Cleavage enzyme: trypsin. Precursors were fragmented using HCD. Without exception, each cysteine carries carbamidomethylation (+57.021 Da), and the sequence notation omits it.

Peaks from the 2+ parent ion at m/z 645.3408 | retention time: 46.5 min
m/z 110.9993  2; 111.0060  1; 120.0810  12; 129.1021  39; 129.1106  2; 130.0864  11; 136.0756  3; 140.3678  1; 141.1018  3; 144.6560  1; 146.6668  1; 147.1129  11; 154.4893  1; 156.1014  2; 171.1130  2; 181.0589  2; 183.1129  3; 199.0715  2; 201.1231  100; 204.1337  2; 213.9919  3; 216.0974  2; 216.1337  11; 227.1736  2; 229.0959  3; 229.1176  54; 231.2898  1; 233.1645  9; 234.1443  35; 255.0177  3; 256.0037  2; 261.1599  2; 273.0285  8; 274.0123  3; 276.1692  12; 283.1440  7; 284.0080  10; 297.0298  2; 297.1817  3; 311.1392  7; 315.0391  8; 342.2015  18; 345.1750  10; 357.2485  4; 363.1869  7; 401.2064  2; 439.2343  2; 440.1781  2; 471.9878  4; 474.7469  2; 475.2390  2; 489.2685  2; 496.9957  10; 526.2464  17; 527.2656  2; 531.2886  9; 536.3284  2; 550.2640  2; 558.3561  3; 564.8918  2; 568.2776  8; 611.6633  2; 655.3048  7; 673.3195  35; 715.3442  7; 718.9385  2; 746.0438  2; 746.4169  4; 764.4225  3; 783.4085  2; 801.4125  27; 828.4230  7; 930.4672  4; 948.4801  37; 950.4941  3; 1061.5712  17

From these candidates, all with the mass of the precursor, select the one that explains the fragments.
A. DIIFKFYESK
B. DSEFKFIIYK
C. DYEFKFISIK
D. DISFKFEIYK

A, peptide DIIFKFYESK. Looking at matched b and y ions, we get 15 for A, 1 for B, 1 for C and 4 for D.

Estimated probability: 99%
Matched peaks: 120.0810 is imm F | 129.1021 is y1-H2O | 130.0864 is y1-NH3 | 136.0756 is imm Y | 147.1129 is y1 | 201.1231 is a2 | 216.1337 is y2-H2O | 227.1736 is int(II) | 229.1176 is b2 | 233.1645 is int(IF-CO) | 234.1443 is y2 | 261.1599 is int(IF) | 276.1692 is int(FK) | 283.1440 is int(FY-CO) | 311.1392 is int(FY) | 342.2015 is b3 | 345.1750 is y3-H2O | 363.1869 is y3 | 401.2064 is y6++ | 439.2343 is int(KFY) | 440.1781 is int(FYE) | 474.7469 is y7++ | 489.2685 is b4 | 526.2464 is y4 | 531.2886 is y8++ | 568.2776 is int(KFYE) | 655.3048 is y5-H2O | 673.3195 is y5 | 746.4169 is b6-H2O | 764.4225 is b6 | 783.4085 is y6-H2O | 801.4125 is y6 | 930.4672 is y7-H2O | 948.4801 is y7 | 1061.5712 is y8